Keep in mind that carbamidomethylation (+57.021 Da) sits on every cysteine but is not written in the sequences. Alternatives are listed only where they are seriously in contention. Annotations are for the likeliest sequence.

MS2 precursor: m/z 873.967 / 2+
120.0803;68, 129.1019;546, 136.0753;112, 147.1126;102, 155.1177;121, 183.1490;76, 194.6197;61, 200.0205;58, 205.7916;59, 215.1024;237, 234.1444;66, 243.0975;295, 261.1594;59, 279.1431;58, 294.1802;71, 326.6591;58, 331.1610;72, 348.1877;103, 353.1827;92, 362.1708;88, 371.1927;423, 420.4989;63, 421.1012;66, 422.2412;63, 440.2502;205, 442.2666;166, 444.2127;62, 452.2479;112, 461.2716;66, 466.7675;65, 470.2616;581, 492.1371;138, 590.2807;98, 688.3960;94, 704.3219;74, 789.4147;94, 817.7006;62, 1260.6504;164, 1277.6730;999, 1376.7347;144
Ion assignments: 1277.67 -> y11 | 470.26 -> b4 | 129.10 -> y1-H2O | 371.19 -> b3 | 243.10 -> b2 | 215.10 -> a2 | 442.27 -> a4 | 1260.65 -> y11-NH3 | 1376.73 -> y12 | 136.08 -> imm(Y) | 452.25 -> b4-H2O | 348.19 -> y3 | 147.11 -> y1 | 590.28 -> PYTLD internal | 688.40 -> y6 | 353.18 -> b3-H2O | 362.17 -> PYT internal | 704.32 -> PYTLDN internal | 331.16 -> y3-NH3 | 234.14 -> y2 | 461.27 -> y4
Candidate: [Delta:H(2)C(2)]-SEKVPYTLDNLLNSK
How sure: 0.90
Modified residues: an acetaldehyde adduct on the N-terminus
Theoretical neutral mass: 1745.9200 Da
Bonds covered: 8 of 14
Neutral mass: 1745.919 Da
Residues whose order the peaks leave open: S1-E2, P5-D9, N10-L11

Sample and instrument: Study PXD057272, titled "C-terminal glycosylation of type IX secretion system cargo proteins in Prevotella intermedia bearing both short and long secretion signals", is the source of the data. The sample was sourced from Prevotella intermedia ATCC 25611 = DSM 20706. Sample details: strain: ATCC 25611; medium: brain-heart infusion and tryptic soy broth with hemin, vitamin K and cysteine; time: 24 h growth. Digest: trypsin. The mass spectrometer was Orbitrap Fusion Lumos.